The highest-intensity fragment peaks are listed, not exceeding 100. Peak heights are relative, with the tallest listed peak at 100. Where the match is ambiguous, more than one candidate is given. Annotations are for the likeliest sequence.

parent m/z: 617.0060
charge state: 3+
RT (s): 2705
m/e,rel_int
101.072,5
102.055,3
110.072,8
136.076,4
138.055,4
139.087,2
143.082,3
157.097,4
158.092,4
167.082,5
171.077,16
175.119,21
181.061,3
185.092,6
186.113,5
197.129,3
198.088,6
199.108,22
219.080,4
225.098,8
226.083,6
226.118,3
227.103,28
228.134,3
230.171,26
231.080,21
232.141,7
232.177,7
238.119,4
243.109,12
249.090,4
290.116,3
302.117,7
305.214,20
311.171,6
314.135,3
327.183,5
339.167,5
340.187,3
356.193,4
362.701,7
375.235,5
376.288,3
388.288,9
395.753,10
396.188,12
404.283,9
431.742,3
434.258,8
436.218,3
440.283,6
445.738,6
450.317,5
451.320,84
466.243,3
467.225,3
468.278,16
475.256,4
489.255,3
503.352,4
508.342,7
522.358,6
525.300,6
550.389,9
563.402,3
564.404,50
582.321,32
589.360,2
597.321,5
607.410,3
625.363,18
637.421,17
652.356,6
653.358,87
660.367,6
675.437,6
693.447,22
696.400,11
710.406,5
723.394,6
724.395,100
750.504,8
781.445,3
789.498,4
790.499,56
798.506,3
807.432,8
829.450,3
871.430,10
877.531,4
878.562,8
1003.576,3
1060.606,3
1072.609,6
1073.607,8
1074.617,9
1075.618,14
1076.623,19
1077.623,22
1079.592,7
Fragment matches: y1 451.320, y2 564.404, y3 693.447, y4 790.499, y4 2+ 395.753, y5 877.531, b1 468.278, b2 525.300, b3 582.321, b4 653.358, b5 724.395, b6 871.430, y3-H2O 675.437, b6-CH4SO 807.432, a1 440.283, a4 625.363, a5 696.400, int. AA 143.082, int. SP-CO 157.097, int. SP-H2O 167.082, int. SP 185.092, int. PE-CO 199.108, int. AM[Oxidation] 219.080, int. PE 227.103, int. M[Oxidation]T-H2O 231.080, int. M[Oxidation]T 249.090, int. AAM[Oxidation] 290.116, int. SPE 314.135, int. PEL 340.187, E immonium 102.055, Y immonium 136.076, cleaved tag 305.214
Top candidate: [TMTpro]-YGGAAM[Oxidation]TSPELK[TMTpro]
ID confidence: 0.99
PTMs: a TMTpro tag on the N-terminus, oxidation on M6 and a TMTpro tag on K12; Chemical formula: C69[13C]14H135N15[15N]4O25S; Monoisotopic mass: 1847.9948 Da; Precursor error: +0.7 ppm; Share of listed intensity explained: 59%; Cleavages seen: 11 of 11; Neutral mass: 1847.996 Da; Order not fixed by the main ion series: none

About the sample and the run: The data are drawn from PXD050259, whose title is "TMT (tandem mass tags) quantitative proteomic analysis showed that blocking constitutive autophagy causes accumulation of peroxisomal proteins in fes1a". The material is from Arabidopsis thaliana. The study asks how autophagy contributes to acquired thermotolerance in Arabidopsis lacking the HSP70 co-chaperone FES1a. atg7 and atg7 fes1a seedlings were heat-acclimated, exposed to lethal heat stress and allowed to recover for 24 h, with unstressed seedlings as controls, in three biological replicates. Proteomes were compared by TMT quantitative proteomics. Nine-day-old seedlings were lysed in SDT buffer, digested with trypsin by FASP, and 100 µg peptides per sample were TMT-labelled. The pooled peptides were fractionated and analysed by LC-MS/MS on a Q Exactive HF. Experimental condition: material: seedlings; medium: MS solid medium. The digest was prepared with trypsin. Acquisition details: instrument Q Exactive HF, fragmentation HCD.